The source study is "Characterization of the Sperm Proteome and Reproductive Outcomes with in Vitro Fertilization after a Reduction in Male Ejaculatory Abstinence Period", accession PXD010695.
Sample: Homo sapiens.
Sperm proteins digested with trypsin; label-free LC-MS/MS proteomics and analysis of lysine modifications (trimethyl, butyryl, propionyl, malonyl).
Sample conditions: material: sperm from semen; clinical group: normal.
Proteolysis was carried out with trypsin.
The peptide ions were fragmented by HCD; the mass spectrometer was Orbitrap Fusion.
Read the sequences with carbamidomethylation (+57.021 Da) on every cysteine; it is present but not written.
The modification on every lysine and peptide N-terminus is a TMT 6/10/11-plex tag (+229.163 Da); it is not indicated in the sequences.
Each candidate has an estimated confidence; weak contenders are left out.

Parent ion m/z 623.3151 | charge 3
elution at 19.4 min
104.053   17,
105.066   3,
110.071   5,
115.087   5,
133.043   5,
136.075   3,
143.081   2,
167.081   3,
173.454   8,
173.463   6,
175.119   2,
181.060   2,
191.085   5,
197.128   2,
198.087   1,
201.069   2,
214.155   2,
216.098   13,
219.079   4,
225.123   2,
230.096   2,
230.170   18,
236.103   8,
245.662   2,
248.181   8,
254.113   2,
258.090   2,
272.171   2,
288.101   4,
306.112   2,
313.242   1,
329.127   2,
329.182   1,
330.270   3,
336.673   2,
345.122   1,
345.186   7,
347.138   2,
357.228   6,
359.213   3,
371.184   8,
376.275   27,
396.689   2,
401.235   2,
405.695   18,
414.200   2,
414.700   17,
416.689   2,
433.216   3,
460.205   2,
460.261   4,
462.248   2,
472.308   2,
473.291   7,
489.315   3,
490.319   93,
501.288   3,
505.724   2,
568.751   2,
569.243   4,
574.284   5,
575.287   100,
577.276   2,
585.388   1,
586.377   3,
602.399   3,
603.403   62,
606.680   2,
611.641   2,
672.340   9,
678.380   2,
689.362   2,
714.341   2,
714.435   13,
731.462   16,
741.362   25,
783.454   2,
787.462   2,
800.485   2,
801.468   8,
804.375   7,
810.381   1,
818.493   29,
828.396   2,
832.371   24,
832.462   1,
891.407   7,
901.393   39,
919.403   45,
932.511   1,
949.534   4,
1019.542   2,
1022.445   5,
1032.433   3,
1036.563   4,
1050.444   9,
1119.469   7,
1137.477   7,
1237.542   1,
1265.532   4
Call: ETDPCSMSQLNK [99%]
Modifications: only the fixed ones
Chemical formula: C71[13C]8H132N18[15N]2O27S2
Calculated monoisotopic mass: 1866.9221 Da
Intensity explained: 75%
Cleavages seen: 11 of 11
From protein: Mucin-6 (MUC6, Q6W4X9)
Protein positions: 574-585
Observed mass: 1866.923 Da
Ion assignments: 575.287 b3, 490.319 y2, 603.403 y3, 919.403 b6, 901.393 b6-H2O, 818.493 y5, 376.275 y1, 832.371 b5, 230.170 whole tag, 104.053 immonium M, 731.462 y4, 714.435 y4-NH3, 216.098 internal SQ, 672.340 b4, 1050.444 b7, 801.468 y5-NH3, 891.407 a6, 804.375 a5, 1137.477 b8, 473.291 y2-NH3, 1119.469 b8-H2O, 1022.445 a7, 191.085 internal SM-CO, 133.043 immonium C(cam), 1265.532 b9, 949.534 y6, 288.101 internal SMS-H2O, 460.261 b2, 219.079 internal SM, 1036.563 y7, 586.377 y3-NH3, 1032.433 b7-H2O, 359.213 b1, 800.485 y5-H2O, 329.127 internal MSQ-H2O, 472.308 y2-H2O, 230.096 internal PC-CO, 306.112 internal SMS, 258.090 internal PC, 201.069 internal SM-H2O, 401.235 y5-NH3^2, 245.662 y2^2, 347.138 internal MSQ, 1019.542 y7-NH3, 932.511 y6-NH3, 1237.542 a9, 329.182 internal SQL, 198.087 internal SQ-H2O, 585.388 y3-H2O, 345.122 internal PCS